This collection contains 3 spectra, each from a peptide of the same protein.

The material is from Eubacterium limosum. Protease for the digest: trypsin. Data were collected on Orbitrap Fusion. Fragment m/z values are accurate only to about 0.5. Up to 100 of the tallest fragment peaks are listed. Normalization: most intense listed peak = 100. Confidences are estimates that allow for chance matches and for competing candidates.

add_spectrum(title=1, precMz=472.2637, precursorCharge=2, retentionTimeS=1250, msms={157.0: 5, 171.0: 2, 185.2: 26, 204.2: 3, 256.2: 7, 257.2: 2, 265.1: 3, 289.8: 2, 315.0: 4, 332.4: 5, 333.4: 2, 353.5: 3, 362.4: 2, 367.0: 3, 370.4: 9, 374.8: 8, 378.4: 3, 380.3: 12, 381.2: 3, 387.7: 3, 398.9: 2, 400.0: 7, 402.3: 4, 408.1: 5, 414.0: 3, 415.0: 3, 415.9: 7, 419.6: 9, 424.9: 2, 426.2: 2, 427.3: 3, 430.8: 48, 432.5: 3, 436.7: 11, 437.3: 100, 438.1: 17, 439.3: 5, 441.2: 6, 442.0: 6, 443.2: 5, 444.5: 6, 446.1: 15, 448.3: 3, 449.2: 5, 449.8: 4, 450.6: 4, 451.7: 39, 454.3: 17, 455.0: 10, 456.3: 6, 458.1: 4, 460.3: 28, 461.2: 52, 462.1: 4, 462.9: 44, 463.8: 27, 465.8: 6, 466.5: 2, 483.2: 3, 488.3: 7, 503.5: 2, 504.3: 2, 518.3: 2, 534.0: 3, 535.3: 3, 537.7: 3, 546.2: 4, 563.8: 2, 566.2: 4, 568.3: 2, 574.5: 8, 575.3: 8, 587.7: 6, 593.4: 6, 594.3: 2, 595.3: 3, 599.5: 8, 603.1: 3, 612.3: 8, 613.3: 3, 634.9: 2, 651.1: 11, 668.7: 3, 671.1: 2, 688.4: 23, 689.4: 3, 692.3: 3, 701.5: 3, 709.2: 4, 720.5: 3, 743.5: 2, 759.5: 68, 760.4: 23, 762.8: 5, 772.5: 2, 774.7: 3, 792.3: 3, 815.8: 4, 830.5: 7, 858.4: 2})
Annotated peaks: 204.2 is y2 +GK; 461.2 is y4 +EQ; 574.5 is y5 +I; 688.4 is y6 +N; 759.5 is y7 +A; 380.3 is y7++; 830.5 is y8 +A; 185.2 is b2 +LA; 256.2 is b3 +A; 612.3 is b6 +NIE; 443.2 is y4-H2O; 462.9 is precursor-H2O++; 462.1 is y4 M+1; 613.3 is b6 M+1; 689.4 is y6 M+1; 760.4 is y7 M+1
Sequences that fit:
* LAANIEQGK	0.99

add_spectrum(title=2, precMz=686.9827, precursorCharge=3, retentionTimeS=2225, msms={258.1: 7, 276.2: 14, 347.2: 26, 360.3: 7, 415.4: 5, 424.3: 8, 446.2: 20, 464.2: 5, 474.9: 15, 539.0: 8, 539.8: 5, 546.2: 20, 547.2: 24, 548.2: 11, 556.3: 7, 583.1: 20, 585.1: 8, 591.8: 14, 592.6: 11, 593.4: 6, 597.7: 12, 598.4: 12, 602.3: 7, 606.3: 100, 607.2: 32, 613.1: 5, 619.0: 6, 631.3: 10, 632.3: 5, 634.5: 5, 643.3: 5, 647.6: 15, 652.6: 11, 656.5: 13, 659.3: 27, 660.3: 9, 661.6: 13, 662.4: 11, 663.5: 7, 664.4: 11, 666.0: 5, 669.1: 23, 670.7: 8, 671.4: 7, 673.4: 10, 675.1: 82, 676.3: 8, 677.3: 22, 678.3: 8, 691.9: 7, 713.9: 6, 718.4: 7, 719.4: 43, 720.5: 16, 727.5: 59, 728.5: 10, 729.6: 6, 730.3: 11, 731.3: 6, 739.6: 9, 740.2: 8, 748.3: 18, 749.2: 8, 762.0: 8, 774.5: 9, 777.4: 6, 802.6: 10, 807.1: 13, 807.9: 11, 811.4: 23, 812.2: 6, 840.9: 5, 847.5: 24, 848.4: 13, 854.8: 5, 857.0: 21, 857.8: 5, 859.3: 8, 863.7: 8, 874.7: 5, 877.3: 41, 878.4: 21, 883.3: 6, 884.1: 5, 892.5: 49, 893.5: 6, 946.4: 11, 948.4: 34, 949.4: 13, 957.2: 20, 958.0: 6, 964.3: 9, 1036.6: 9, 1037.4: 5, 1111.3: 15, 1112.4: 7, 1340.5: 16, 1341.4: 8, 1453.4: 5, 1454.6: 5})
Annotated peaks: 276.2 is y2 +EK; 347.2 is y3 +A; 446.2 is y4 +V; 606.3 is y5 +C[Carbamidomethyl]; 719.4 is y6 +I; 360.3 is y6++; 847.5 is y7 +Q; 424.3 is y7++; 948.4 is y8 +T; 474.9 is y8++; 591.8 is y10++ +SF; 656.5 is y11++ +E; 691.9 is y12++ +A; 863.7 is y15++ +DDI; 677.3 is b6; 748.3 is b7 +A; 877.3 is b8 +E; 964.3 is b9 +S; 1111.3 is b10 +F; 556.3 is b10++; 1340.5 is b12 +TQ; 670.7 is b12++; 727.5 is b13++ +I; 857.0 is b15++ +C[Carbamidomethyl]V; 892.5 is b16++ +A; 258.1 is y2-H2O; 739.6 is y13-H2O++; 546.2 is b5-H2O; 659.3 is b6-H2O; 730.3 is b7-H2O; 859.3 is b8-H2O; 946.4 is b9-H2O; 597.7 is b11-H2O++; 718.4 is b13-H2O++; 957.2 is b17++ or y17-NH3++; 607.2 is y5 M+1; 660.3 is b6-H2O M+1; 678.3 is b6 M+1; 720.5 is y6 M+1; 731.3 is b7-H2O M+1; 749.2 is b7 M+1; 848.4 is y7 M+1; 878.4 is b8 M+1; 949.4 is y8 M+1; 1112.4 is b10 M+1; 1341.4 is b12 M+1
Sequences that fit:
* EGFDDIAESFTQIC[Carbamidomethyl]VAEK	0.99

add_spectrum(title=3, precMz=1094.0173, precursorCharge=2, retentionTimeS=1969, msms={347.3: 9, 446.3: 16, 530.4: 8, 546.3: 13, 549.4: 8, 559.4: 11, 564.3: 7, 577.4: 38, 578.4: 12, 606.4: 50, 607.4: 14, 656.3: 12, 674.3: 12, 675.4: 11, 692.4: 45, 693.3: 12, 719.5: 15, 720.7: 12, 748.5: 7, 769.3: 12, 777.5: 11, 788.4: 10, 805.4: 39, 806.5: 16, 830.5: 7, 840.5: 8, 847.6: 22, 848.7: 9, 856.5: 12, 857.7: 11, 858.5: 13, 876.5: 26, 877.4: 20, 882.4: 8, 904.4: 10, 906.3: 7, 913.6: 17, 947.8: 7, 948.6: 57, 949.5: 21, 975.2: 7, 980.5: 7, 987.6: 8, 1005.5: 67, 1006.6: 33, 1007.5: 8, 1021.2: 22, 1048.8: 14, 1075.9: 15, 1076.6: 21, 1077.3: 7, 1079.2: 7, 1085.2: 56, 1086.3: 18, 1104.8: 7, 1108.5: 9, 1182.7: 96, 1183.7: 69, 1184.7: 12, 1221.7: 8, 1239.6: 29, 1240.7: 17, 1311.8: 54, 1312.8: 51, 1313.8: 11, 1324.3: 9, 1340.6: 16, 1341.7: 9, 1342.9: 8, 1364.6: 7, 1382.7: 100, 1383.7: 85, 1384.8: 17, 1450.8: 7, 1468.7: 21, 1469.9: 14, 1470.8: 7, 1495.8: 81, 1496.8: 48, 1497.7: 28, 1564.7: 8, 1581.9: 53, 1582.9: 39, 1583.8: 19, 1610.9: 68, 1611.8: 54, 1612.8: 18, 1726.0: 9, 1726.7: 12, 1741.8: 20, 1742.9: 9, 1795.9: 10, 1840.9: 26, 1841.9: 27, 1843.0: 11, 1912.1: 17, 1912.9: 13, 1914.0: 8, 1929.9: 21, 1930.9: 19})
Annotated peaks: 347.3 is y3 +AEK; 446.3 is y4 +V; 606.4 is y5 +C[Carbamidomethyl]; 719.5 is y6 +I; 847.6 is y7 +Q; 948.6 is y8 +T; 1182.7 is y10 +SF; 1311.8 is y11 +E; 1382.7 is y12 +A; 1495.8 is y13 +I; 748.5 is y13++; 1610.9 is y14 +D; 1726.0 is y15 +D; 1929.9 is y17 +GF; 577.4 is b5; 692.4 is b6 +D; 805.4 is b7 +I; 876.5 is b8 +A; 1005.5 is b9 +E; 1239.6 is b11 +SF; 1340.6 is b12 +T; 1468.7 is b13 +Q; 1581.9 is b14 +I; 1741.8 is b15 +C[Carbamidomethyl]; 1840.9 is b16 +V; 1912.1 is b17 +A; 830.5 is y7-NH3; 1364.6 is y12-H2O; 559.4 is b5-H2O; 674.3 is b6-H2O; 788.4 is b7-NH3; 858.5 is b8-H2O; 987.6 is b9-H2O; 1221.7 is b11-H2O; 1450.8 is b13-H2O; 1564.7 is b14-NH3; 549.4 is a5; 777.5 is a7; 1021.2 is b18++ or y18-H2O++; 1085.2 is precursor-H2O++; 578.4 is b5 M+1; 607.4 is y5 M+1; 693.3 is b6 M+1; 806.5 is b7 M+1; 848.7 is y7 M+1; 949.5 is y8 M+1; 1006.6 is b9 M+1; 1183.7 is y10 M+1; 1240.7 is b11 M+1; 1312.8 is y11 M+1; 1341.7 is b12 M+1; 1383.7 is y12 M+1; 1469.9 is b13 M+1; 1496.8 is y13 M+1; 1582.9 is b14 M+1; 1611.8 is y14 M+1; 1742.9 is b15 M+1; 1841.9 is b16 M+1; 1930.9 is y17 M+1
Sequences that fit:
* KEGFDDIAESFTQIC[Carbamidomethyl]VAEK	0.99

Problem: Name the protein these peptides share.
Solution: Rubrerythrin family protein (B2M23_00375, A0AAC9QQV6).

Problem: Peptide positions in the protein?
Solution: KEGFDDIAESFTQICVAEK (117-135), EGFDDIAESFTQICVAEK (118-135), LAANIEQGK (144-152).

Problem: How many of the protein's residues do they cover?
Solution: 28 of 197 residues (14%).